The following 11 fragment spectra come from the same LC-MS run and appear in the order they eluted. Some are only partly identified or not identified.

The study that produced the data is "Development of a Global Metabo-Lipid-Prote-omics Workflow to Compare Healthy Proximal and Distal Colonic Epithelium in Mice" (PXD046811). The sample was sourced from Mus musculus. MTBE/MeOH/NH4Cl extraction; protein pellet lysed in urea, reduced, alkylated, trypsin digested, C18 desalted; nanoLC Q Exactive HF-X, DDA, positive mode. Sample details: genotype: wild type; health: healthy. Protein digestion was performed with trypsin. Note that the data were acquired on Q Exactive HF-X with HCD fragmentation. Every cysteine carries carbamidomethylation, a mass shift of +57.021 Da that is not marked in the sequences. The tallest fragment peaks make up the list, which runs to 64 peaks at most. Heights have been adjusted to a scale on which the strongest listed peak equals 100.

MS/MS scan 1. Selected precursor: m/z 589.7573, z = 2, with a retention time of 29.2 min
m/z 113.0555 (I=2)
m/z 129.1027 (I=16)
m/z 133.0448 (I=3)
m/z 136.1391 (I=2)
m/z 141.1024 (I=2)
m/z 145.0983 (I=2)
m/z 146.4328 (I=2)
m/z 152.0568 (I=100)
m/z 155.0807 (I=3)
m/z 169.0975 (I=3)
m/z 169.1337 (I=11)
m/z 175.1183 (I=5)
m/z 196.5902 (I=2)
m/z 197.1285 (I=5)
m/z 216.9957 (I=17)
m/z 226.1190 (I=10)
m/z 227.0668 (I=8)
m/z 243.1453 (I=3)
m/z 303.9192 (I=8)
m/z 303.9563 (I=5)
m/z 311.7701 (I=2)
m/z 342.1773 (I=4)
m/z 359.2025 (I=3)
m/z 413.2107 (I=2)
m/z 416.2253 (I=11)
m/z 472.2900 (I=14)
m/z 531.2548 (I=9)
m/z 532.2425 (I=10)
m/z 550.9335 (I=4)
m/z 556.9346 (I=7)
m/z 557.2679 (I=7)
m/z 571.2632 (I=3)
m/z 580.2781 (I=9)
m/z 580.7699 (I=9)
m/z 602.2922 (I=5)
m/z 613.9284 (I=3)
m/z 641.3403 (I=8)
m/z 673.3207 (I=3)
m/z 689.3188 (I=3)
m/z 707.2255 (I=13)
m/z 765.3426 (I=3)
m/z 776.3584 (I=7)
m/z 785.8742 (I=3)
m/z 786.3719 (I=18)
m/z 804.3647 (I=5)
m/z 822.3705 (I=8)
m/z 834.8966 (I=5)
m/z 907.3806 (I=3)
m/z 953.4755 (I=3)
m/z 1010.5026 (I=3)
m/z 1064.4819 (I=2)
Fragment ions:
* 472.2900 = y4
* 707.2255 = b5
* 532.2425 = y8++
* 175.1183 = y1
* 342.1773 = y3-NH3
* 907.3806 = y7
* 359.2025 = y3
* 133.0448 = imm(C(cam))
Best match: DRCCDIPSR
Confidence in the match: probable
Runners-up: nothing close

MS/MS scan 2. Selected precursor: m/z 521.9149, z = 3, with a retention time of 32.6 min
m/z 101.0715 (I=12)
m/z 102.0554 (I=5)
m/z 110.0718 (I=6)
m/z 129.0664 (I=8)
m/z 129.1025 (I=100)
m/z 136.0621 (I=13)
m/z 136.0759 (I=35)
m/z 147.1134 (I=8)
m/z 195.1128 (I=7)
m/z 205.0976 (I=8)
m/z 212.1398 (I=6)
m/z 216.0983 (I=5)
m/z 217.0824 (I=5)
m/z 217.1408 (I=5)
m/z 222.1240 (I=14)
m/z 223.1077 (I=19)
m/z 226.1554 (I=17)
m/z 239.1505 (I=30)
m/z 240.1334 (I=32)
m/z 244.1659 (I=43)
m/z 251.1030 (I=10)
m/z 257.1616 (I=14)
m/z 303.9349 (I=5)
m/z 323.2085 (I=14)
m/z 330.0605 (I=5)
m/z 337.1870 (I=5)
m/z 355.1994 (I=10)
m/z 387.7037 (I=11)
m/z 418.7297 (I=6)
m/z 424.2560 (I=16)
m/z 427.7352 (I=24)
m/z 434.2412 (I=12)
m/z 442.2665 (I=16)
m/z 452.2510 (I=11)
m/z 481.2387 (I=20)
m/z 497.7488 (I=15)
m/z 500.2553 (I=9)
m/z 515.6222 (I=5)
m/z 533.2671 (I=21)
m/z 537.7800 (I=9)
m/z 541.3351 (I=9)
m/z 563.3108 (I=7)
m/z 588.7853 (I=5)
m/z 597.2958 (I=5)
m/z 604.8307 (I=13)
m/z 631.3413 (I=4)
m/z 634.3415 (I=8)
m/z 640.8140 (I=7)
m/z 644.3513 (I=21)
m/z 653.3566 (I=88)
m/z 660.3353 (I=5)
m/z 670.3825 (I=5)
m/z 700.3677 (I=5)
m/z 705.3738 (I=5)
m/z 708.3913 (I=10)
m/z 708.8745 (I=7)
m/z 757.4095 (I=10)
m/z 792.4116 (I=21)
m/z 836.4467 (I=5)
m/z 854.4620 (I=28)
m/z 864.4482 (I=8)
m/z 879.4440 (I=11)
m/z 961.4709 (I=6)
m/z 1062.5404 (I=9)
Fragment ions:
* 481.2387 = y9++
* 537.7800 = y10++
* 563.3108 = y5
* 961.4709 = y9
* 110.0718 = imm(H)
* 102.0554 = a1
* 660.3353 = y13++
* 700.3677 = y6
* 217.0824 = a2
Best match: EDSGTISSSHSTLSR
Confidence in the match: probable
Runners-up: nothing close
Another precursor seems to contribute: KQPPKEPSEVPTPK, charge 3, m/z 521.29; its peaks: y1 147.1134, y2 244.1659, b2 257.1616, y4 442.2665, y5 541.3351, y7 757.4095, y8 854.4620

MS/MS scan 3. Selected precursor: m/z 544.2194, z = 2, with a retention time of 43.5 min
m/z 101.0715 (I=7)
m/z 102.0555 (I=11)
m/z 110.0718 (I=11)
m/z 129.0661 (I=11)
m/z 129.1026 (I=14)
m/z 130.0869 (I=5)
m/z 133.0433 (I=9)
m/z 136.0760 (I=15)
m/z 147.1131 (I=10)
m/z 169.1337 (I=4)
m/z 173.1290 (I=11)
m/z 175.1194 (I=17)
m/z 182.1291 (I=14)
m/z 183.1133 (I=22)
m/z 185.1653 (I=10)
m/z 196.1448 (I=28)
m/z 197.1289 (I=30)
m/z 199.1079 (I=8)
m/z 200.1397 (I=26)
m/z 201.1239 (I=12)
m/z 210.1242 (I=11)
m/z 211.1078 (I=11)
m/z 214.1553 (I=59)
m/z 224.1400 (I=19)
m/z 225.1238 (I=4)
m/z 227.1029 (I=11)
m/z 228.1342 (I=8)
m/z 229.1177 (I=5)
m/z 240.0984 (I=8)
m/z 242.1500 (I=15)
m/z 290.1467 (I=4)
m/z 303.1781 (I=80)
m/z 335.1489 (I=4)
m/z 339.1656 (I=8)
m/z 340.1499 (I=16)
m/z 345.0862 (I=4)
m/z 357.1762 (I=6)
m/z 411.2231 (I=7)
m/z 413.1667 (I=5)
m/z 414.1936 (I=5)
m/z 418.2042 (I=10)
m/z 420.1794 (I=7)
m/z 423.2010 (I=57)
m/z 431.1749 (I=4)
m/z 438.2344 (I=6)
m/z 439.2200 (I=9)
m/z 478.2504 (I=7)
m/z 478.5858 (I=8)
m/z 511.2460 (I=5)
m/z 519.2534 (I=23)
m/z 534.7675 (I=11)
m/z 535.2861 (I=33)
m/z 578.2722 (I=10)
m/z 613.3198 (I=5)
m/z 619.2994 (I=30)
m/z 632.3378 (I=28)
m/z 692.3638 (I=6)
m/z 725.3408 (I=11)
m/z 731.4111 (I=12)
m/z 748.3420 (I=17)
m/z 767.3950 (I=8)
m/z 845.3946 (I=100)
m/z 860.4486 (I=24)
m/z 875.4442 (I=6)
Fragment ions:
* 175.1194 = y1
* 725.3408 = y6
* 578.2722 = y5
* 133.0433 = imm(C(cam))
* 345.0862 = b3-H2O
Best match: DSCFNSAMR
Confidence in the match: probable
Runners-up: nothing close

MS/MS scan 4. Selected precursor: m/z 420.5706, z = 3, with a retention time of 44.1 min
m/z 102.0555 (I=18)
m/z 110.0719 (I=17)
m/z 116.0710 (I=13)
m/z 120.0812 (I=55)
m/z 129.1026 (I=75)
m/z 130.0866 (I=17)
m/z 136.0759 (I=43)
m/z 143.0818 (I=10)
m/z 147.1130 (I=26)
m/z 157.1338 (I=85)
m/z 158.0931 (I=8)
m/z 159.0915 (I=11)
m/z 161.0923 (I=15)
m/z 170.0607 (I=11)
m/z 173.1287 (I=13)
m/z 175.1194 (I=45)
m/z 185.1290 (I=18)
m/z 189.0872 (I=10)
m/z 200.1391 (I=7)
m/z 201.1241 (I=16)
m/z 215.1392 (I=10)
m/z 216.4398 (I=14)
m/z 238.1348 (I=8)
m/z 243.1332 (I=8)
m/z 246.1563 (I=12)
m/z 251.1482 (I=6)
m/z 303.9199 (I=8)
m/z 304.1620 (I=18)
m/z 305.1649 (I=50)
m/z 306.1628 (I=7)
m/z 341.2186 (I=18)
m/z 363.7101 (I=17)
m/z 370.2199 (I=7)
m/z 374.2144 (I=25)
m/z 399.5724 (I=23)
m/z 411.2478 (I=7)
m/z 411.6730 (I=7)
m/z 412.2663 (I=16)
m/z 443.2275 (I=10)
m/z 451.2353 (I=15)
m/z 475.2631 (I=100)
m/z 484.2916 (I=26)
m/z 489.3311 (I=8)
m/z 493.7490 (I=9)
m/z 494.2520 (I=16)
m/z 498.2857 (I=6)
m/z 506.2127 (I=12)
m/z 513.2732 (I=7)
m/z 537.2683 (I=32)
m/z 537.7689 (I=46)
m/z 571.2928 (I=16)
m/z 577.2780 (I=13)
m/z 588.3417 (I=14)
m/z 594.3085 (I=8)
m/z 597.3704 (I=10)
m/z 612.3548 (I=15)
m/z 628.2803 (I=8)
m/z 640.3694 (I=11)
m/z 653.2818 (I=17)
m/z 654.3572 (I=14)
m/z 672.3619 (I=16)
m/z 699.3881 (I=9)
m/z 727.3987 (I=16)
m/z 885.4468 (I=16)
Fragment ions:
* 475.2631 = y4
* 175.1194 = y1
* 374.2144 = y3
* 102.0555 = imm(E)
* 672.3619 = b6
* 588.3417 = y5
* 246.1563 = y2
* 158.0931 = y1-NH3
* 238.1348 = y4++
* 200.1391 = b2
Best match: AKLEETITQAR
Confidence in the match: confident
Runners-up: nothing close

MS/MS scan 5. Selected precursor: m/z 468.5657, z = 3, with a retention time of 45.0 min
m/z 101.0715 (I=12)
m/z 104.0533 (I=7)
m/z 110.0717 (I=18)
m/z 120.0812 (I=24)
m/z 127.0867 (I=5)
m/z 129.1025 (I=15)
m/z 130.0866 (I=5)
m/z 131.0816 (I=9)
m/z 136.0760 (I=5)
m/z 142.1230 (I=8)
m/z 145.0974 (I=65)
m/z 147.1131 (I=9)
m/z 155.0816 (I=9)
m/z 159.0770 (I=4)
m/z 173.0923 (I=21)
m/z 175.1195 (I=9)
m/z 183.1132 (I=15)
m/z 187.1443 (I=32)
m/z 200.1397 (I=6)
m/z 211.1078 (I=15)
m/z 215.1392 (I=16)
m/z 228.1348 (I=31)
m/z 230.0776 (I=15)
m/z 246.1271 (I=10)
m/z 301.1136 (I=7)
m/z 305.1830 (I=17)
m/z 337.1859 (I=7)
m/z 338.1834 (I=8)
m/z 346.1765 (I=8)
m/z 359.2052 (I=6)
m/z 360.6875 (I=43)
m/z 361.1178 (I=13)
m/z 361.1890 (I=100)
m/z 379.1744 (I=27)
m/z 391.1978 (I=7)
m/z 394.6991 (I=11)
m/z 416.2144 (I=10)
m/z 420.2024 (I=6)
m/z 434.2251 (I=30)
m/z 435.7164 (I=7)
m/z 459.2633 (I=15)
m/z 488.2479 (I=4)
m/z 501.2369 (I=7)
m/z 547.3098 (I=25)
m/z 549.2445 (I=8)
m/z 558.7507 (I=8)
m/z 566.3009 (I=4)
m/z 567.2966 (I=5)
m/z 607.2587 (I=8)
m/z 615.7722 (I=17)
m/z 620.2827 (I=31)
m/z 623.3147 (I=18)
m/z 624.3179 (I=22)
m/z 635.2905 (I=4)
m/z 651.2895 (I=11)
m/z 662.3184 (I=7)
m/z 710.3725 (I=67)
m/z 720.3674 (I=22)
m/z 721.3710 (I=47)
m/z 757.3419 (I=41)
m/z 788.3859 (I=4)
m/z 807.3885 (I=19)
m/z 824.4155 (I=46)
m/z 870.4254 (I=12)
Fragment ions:
* 620.2827 = b12-H2O++
* 110.0717 = imm(H)
* 623.3147 = y11++
* 129.1025 = y1-H2O
* 131.0816 = a2
* 147.1131 = y1
* 136.0760 = imm(Y)
* 130.0866 = y1-NH3
* 159.0770 = b2
Best match: SAVGHEYVADVEK
Confidence in the match: possible
Runners-up: nothing close
Another precursor seems to contribute: LNYIEGTK, charge 2, m/z 469.25; its peaks: b2 228.1348, y3 305.1830, b3 391.1978, y4 434.2251, y5 547.3098, y6 710.3725, y7 824.4155

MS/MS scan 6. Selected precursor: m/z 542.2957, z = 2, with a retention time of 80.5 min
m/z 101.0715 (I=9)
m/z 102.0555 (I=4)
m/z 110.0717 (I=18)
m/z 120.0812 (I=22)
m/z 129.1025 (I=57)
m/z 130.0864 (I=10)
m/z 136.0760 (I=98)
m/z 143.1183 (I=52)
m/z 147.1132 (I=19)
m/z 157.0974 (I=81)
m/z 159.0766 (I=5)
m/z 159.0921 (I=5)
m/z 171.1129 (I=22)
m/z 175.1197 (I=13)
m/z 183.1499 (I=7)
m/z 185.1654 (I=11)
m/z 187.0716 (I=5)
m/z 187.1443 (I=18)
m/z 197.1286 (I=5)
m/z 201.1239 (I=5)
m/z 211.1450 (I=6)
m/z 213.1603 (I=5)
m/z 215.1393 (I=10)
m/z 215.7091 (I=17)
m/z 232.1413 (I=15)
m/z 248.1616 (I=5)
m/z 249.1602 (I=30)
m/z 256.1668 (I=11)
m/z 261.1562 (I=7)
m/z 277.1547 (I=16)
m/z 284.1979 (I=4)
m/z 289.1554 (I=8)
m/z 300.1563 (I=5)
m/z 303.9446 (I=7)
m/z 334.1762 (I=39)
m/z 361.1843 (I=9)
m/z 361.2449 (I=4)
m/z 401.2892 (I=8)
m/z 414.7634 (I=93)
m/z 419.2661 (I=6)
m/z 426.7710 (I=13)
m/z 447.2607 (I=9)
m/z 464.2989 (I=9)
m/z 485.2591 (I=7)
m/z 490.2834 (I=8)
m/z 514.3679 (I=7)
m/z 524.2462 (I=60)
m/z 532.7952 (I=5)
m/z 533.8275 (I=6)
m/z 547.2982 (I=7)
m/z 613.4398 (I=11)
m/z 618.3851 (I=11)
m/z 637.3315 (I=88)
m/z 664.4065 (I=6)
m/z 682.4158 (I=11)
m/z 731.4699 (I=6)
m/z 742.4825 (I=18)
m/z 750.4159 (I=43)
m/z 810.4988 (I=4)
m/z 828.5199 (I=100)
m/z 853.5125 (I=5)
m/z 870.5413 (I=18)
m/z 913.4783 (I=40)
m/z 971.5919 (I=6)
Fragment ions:
* 136.0760 = imm(Y)
* 637.3315 = y5
* 524.2462 = y4
* 143.1183 = a2
* 750.4159 = y6
* 913.4783 = y7
* 334.1762 = b3
* 171.1129 = b2
* 232.1413 = y2
* 175.1197 = y1
* 447.2607 = b4
* 361.1843 = y3
* 419.2661 = a4
* 102.0555 = imm(E)
Best match: GIYLLYEGR
Confidence in the match: confident
Runners-up: nothing close

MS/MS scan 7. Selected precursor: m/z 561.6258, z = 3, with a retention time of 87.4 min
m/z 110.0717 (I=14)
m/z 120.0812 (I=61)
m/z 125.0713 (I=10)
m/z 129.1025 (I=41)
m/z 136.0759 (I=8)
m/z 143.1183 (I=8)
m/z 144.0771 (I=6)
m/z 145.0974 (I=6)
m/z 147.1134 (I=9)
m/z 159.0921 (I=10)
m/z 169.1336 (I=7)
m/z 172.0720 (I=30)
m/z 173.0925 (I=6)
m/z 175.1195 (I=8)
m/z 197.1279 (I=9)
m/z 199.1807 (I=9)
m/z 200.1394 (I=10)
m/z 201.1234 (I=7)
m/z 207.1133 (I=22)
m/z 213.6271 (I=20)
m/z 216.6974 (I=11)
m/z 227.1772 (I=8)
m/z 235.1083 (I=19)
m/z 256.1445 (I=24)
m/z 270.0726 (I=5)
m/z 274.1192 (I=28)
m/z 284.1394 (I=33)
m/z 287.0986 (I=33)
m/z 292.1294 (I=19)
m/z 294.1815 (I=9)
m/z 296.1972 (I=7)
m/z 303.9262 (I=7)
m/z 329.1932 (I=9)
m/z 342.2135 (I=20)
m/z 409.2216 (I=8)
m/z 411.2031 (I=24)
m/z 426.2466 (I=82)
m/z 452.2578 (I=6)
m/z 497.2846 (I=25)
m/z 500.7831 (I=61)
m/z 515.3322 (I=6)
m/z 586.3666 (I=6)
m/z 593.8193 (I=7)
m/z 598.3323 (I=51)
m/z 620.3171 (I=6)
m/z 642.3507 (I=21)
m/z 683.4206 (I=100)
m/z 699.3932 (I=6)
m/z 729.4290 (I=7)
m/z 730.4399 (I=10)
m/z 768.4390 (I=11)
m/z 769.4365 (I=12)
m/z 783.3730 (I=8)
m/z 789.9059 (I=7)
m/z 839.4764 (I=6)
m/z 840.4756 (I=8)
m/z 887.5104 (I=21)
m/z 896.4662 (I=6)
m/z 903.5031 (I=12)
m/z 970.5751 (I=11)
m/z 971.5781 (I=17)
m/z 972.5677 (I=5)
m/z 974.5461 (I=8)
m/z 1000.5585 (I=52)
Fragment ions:
* 500.7831 = y8++
* 120.0812 = imm(F)
* 1000.5585 = y8
* 129.1025 = y1-H2O
* 287.0986 = b3
* 172.0720 = b2
* 642.3507 = y10++
* 903.5031 = y7
* 159.0921 = imm(W)
* 147.1134 = y1
* 294.1815 = y2
* 593.8193 = y9++
* 144.0771 = a2
* 452.2578 = y7++
* 270.0726 = b3-NH3
Best match: NGDLPWPPLRNEFK
Confidence in the match: confident
Runners-up: nothing close
Another precursor seems to contribute: AKPVVSFIAGITAPPGR, charge 3, m/z 561.00; its peaks: y1 175.1195, b2 200.1394, y3 329.1932, y4 426.2466, y5 497.2846, y6 598.3323, b7 729.4290, y8 768.4390, y9 839.4764, b10 970.5751

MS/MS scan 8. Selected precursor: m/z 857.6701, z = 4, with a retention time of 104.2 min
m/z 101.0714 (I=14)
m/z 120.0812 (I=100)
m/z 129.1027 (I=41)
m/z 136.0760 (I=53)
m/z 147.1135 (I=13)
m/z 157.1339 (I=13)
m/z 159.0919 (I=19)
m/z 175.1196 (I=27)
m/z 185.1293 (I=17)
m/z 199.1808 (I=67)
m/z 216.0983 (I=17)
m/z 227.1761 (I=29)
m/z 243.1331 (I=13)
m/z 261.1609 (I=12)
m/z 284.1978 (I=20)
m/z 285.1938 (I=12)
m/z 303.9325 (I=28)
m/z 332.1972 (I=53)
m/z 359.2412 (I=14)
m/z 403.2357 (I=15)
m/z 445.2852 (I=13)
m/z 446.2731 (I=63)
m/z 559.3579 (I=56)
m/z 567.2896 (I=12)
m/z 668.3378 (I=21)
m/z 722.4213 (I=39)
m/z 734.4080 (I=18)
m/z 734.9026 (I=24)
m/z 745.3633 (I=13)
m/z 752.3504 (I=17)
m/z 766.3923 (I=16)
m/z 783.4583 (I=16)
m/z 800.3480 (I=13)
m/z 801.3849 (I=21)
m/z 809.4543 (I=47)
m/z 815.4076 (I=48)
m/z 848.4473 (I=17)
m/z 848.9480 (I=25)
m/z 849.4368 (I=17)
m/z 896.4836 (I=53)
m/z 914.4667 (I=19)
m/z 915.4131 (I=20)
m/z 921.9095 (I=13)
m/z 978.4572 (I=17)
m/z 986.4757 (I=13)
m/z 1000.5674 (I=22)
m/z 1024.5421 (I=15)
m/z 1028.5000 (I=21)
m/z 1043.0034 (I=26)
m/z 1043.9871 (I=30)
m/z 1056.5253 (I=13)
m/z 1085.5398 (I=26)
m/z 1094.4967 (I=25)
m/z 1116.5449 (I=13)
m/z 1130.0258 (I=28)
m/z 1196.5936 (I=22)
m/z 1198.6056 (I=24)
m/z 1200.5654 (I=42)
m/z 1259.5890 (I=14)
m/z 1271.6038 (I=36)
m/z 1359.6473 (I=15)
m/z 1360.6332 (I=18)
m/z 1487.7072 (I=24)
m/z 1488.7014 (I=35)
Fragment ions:
* 120.0812 = imm(F)
* 446.2731 = y4
* 559.3579 = y5
* 896.4836 = y8
* 136.0760 = imm(Y)
* 809.4543 = y7
* 722.4213 = y6
* 175.1196 = y1
* 1043.0034 = b17++
* 848.9480 = b14++ isotope
* 1196.5936 = y11
* 159.0919 = imm(W)
* 734.4080 = b12++
* 848.4473 = b14++
* 783.4583 = b7
* 1024.5421 = y9
* 101.0714 = imm(Q)
* 359.2412 = y3
* 1116.5449 = b18++
Best match: GLKLEELWLDRNPMCDNFGDQSSYISAIR
Confidence in the match: probable
Runners-up: nothing close

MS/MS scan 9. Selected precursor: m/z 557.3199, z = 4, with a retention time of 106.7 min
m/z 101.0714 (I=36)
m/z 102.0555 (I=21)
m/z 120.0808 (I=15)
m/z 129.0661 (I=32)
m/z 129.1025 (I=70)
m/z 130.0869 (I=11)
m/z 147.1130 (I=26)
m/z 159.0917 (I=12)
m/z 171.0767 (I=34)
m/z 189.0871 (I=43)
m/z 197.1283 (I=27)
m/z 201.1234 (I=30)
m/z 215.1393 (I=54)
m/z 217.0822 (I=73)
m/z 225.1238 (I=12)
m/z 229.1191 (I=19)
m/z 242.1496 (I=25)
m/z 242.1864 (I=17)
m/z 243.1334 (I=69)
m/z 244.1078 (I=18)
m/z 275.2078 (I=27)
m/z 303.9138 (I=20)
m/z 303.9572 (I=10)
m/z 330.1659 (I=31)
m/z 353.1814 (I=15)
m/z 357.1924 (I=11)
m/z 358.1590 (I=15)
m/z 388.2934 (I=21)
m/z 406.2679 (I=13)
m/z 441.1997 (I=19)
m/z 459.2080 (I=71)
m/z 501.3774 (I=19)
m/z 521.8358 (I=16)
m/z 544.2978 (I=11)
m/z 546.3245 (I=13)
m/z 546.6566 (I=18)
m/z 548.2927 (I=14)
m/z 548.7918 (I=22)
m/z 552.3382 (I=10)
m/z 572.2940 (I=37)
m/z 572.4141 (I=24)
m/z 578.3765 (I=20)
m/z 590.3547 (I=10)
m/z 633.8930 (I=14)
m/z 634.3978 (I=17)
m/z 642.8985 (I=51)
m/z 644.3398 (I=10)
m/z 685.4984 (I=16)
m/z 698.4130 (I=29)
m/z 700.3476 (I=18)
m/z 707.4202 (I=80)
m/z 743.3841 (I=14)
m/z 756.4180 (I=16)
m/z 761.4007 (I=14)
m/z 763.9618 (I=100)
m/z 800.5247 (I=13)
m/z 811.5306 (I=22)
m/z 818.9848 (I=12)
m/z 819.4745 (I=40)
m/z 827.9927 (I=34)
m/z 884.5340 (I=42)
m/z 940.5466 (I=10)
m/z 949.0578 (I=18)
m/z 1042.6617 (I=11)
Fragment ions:
* 763.9618 = y13++
* 707.4202 = y12++
* 217.0822 = b2
* 459.2080 = b4
* 129.1025 = y1-H2O
* 243.1334 = internal-LE
* 215.1393 = internal-LE-CO
* 642.8985 = y11++
* 189.0871 = a2
* 884.5340 = y15++
* 819.4745 = y14-NH3++
* 572.2940 = b5
* 101.0714 = imm(Q)
* 827.9927 = y14++
* 330.1659 = b3
* 201.1234 = internal-DL-CO
* 698.4130 = y12-H2O++
* 275.2078 = y2
* 147.1130 = y1
* 242.1496 = internal-IQ
* 572.4141 = y5
* 388.2934 = y3
* 102.0555 = imm(E)
* 578.3765 = y10++
* 501.3774 = y4
* 441.1997 = b4-H2O
* 229.1191 = internal-DL
* 949.0578 = y16++
* 700.3476 = b6
* 634.3978 = y11-H2O++ isotope
* 242.1864 = internal-LK
* 521.8358 = y9++
* 685.4984 = y6
* 358.1590 = internal-DLE
* 633.8930 = y11-H2O++
* 800.5247 = y7
* 225.1238 = internal-LE-H2O
* 818.9848 = y14-H2O++
* 1042.6617 = y9
* 544.2978 = a5
* 130.0869 = y1-NH3
* 940.5466 = y16-NH3++
Best match: TDLEIQIEELNKDLALLKK
Confidence in the match: confident
Runners-up: nothing close

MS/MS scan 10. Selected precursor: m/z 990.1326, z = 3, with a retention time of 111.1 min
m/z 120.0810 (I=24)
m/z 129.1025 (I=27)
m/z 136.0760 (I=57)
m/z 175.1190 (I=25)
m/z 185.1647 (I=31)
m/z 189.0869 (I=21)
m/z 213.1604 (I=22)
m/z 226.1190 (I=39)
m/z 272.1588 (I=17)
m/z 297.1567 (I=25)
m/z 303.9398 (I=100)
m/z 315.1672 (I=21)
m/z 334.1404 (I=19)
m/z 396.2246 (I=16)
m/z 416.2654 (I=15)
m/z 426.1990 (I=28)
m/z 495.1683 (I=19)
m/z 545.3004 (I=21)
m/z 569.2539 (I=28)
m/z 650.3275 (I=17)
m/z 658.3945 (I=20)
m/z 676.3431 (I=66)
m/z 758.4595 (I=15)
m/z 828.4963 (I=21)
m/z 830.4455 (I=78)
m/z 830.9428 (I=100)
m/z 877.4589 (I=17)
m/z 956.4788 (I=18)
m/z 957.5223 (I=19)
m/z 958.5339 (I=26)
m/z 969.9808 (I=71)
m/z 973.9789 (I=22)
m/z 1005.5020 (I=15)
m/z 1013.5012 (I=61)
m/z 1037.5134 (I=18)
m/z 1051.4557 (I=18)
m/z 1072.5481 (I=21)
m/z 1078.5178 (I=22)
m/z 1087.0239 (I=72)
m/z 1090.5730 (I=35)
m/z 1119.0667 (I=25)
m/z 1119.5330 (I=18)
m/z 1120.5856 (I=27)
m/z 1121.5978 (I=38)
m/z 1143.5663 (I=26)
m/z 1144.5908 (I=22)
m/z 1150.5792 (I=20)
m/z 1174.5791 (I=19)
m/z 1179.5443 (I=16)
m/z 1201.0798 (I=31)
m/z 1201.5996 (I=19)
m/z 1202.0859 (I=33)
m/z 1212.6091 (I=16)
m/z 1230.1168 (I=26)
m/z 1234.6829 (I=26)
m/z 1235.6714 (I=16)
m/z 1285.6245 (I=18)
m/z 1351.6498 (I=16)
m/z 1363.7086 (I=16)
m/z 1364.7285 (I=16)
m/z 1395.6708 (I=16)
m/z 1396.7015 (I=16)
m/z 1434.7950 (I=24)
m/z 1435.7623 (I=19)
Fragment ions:
* 1087.0239 = y20++
* 969.9808 = y18++
* 676.3431 = y6
* 1013.5012 = y19++
* 136.0760 = imm(Y)
* 226.1190 = internal-GAP
* 1201.0798 = y22++
* 1143.5663 = y21++
* 175.1190 = y1
* 120.0810 = imm(F)
* 1078.5178 = y20-NH3++
* 189.0869 = b2
* 334.1404 = b3-H2O
* 495.1683 = internal-YDTD
* 1051.4557 = y10
* 1179.5443 = y11
Best match: STYDTDLFSPLLDAIHQSCGAPPYSGR
Confidence in the match: probable
Runners-up: nothing close

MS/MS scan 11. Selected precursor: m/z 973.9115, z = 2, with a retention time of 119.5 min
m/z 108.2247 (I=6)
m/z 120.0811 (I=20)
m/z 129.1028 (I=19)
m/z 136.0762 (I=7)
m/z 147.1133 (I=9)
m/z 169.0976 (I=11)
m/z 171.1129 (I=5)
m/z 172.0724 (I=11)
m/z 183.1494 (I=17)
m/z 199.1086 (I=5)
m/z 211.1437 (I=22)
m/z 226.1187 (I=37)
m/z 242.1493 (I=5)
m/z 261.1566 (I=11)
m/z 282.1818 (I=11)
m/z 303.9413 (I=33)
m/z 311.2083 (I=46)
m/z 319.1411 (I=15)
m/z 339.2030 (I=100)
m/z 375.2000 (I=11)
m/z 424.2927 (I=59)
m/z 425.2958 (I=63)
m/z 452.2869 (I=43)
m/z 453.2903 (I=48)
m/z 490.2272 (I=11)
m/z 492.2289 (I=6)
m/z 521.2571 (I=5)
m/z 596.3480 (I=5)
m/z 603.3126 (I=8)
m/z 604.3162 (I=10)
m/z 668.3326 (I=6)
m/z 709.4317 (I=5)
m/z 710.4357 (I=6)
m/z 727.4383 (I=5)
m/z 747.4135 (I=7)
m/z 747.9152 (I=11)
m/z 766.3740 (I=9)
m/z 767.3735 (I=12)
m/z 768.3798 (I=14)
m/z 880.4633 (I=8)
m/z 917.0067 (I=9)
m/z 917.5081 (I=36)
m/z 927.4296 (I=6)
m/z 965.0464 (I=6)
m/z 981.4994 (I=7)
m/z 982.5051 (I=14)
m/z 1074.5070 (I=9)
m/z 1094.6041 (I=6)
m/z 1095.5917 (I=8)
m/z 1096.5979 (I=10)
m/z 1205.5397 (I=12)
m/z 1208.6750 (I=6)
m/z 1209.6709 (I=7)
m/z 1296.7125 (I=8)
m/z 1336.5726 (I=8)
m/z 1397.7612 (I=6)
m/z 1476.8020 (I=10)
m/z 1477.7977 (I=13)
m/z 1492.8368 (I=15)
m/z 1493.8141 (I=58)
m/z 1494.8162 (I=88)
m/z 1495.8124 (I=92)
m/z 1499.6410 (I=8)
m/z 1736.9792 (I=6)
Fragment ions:
* 120.0811 = imm(F)
* 129.1028 = y1-H2O
* 319.1411 = b3
* 1205.5397 = y10
* 172.0724 = b2
* 1074.5070 = y9
* 147.1133 = y1
* 1499.6410 = y12
* 1336.5726 = y11
* 136.0762 = imm(Y)
* 668.3326 = y6
* 927.4296 = y8
* 521.2571 = y5
Best match: NGFEYMMFQMFESSAK
Confidence in the match: probable
Runners-up: nothing close